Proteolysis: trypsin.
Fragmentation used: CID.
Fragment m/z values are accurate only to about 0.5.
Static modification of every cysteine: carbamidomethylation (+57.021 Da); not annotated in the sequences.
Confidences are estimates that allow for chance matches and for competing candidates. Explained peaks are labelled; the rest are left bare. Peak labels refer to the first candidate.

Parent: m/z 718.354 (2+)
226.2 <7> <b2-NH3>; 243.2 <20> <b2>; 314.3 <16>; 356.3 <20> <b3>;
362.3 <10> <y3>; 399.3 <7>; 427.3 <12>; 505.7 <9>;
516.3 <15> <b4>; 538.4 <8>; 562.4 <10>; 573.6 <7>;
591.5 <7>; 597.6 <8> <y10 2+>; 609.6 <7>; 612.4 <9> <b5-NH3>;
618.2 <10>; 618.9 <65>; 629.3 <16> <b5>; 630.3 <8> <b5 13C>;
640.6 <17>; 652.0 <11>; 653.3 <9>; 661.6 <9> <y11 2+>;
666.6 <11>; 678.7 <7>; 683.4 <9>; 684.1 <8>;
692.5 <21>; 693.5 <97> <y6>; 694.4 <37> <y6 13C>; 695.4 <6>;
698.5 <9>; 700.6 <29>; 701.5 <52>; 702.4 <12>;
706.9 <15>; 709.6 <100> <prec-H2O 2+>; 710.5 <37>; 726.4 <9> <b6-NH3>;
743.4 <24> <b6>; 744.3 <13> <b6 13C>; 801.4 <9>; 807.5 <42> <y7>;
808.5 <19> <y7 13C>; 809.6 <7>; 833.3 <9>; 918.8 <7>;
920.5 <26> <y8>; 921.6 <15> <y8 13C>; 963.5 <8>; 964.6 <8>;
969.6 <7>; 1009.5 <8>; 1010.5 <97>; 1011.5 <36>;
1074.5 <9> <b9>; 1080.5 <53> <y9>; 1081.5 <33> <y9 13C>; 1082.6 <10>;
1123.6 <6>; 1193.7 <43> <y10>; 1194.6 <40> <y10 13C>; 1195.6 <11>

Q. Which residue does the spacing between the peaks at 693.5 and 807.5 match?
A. A gap of 114.0 fits asparagine (N), residue mass 114.0.

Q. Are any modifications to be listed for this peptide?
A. None to report.

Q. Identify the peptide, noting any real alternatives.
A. NQLCLNPSFNTK
Reliability: high